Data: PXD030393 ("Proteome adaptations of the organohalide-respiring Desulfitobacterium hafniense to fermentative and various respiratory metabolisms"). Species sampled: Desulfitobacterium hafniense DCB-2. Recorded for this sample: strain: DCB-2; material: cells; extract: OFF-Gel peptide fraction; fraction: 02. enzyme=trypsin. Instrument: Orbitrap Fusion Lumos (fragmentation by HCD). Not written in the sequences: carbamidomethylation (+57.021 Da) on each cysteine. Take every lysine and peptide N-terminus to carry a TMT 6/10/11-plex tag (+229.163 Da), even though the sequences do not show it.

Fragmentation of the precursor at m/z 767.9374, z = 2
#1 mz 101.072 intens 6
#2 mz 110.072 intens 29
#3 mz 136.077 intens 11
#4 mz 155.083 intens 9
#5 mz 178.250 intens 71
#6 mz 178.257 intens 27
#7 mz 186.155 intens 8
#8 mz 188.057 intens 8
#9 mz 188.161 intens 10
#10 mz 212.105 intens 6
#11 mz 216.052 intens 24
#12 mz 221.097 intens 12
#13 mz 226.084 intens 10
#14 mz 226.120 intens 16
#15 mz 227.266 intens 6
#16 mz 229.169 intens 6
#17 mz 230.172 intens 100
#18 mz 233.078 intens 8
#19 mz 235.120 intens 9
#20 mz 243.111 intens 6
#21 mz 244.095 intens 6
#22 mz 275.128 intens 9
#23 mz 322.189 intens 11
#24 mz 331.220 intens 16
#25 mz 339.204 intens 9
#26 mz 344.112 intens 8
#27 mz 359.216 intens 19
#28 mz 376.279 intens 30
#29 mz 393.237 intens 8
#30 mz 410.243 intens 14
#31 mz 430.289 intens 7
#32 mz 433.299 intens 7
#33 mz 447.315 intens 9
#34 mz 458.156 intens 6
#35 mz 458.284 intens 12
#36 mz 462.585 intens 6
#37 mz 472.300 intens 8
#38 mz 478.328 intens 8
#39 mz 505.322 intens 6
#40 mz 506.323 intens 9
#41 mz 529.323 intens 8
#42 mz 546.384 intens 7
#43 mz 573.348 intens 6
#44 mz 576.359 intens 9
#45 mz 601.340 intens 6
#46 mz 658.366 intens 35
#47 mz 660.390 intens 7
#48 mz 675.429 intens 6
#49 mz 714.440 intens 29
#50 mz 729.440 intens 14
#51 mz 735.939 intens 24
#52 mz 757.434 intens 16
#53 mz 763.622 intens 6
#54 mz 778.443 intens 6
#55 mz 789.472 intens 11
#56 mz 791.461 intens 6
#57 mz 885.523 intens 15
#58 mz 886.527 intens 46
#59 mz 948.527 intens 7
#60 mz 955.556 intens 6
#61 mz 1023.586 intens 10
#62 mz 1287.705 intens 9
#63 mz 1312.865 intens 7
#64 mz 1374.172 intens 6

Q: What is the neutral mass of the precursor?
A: Take the m/z, subtract 1.00728, multiply what remains by 2, and you get 1533.860 Da.

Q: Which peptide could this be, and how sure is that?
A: ELEGVPGTM[+15.9949]K, probability 99%

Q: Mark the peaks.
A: 230.172 whole tag | 331.220 a1 | 359.216 b1 | 376.279 y1 | 472.300 b2 | 573.348 a3 | 601.340 b3 | 658.366 b4 | 714.440 y5-CH4SO | 729.440 a5 | 735.939 precursor-CH4SO++ | 757.434 b5 | 778.443 y5

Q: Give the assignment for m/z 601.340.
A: m/z 601.340, ion b3, the first 3 residues (ELE), charge 1+.

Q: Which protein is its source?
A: Acriflavin resistance protein (Dhaf_3232, B8G1J8), residues 686 to 695.

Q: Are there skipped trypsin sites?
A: No missed cleavages.

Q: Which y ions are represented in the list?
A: y1 and y5.